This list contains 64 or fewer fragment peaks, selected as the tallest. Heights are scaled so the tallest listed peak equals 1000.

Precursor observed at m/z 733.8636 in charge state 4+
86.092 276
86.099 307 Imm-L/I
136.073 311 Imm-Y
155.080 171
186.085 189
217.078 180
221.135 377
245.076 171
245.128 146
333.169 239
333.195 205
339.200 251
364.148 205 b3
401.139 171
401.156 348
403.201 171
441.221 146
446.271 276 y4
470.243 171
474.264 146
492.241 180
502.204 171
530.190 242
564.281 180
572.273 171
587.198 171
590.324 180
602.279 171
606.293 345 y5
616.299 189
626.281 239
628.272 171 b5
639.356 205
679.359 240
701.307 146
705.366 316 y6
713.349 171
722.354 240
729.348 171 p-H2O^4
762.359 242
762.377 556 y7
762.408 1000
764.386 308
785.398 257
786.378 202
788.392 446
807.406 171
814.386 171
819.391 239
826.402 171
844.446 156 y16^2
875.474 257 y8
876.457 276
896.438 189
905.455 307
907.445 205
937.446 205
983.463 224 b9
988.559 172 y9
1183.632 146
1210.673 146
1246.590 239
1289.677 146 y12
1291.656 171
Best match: TFDTYIGQGYVIPGMDEGLLGVC[Carbamidomethyl]IGEK
Confidence: 90%
Mods: carbamidomethylation on C23
Chemical formula: C131H202N30O42S2
Calculated mass: 2931.4034 Da
Precursor mass error: +7.4 ppm
Matched intensity: 24%
Cleavages seen: 11 of 26
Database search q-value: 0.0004
Source protein: Peptidyl-prolyl cis-trans isomerase FKBP9 (FKBP9, O95302)
Species: Homo sapiens
Precursor neutral mass: 2931.425 Da
Order taken from the database: T1-D3, T4-Y5, I6-G9, Y10-V11, I12-M15, D16-G18, I24-K27

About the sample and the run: The biological source of the sample is Homo sapiens. Protease for the digest: trypsin. Measured on TripleTOF 5600.